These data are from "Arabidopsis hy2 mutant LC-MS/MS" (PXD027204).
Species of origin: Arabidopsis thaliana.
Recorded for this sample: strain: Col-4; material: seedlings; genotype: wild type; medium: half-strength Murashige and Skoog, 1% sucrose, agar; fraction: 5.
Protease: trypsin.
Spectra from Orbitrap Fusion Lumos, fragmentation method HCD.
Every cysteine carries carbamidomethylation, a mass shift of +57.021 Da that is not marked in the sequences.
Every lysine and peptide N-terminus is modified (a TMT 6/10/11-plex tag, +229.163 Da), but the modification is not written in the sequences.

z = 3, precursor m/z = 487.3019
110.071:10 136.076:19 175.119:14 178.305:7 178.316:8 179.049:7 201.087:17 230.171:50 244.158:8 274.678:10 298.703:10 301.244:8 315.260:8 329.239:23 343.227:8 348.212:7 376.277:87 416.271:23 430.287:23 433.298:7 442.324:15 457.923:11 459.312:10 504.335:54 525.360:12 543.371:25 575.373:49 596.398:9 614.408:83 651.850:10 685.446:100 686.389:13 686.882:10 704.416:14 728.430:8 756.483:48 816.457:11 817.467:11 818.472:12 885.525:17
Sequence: VITAAAEAQK
Assignment confidence: confident, 99%
Molecular formula: C59[13C]8H116N14[15N]2O19 | Theoretical neutral mass: 1458.8812 Da | Backbone bonds with an ion: 9 of 9 | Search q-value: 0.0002 | Precursor neutral mass: 1458.884 Da | Order taken from the database: none
Fragment annotation:
110.071 10 unassigned
136.076 19 unassigned
175.119 14 unassigned
178.305 7 unassigned
178.316 8 unassigned
179.049 7 unassigned
201.087 17 internal-AE
230.171 50 tag ion
244.158 8 y(2)-NH3++
274.678 10 unassigned
298.703 10 unassigned
301.244 8 a(1)+
315.260 8 unassigned
329.239 23 b(1)+
343.227 8 unassigned
348.212 7 unassigned
376.277 87 y(1)+
416.271 23 unassigned
430.287 23 unassigned
433.298 7 unassigned
442.324 15 b(2)+
457.923 11 unassigned
459.312 10 unassigned
504.335 54 y(2)+
525.360 12 b(3)-H2O+
543.371 25 b(3)+
575.373 49 y(3)+
596.398 9 b(4)-H2O+
614.408 83 b(4)+
651.850 10 unassigned
685.446 100 b(5)+
686.389 13 unassigned
686.882 10 unassigned
704.416 14 y(4)+
728.430 8 unassigned
756.483 48 b(6)+
816.457 11 unassigned
817.467 11 unassigned
818.472 12 unassigned
885.525 17 b(7)+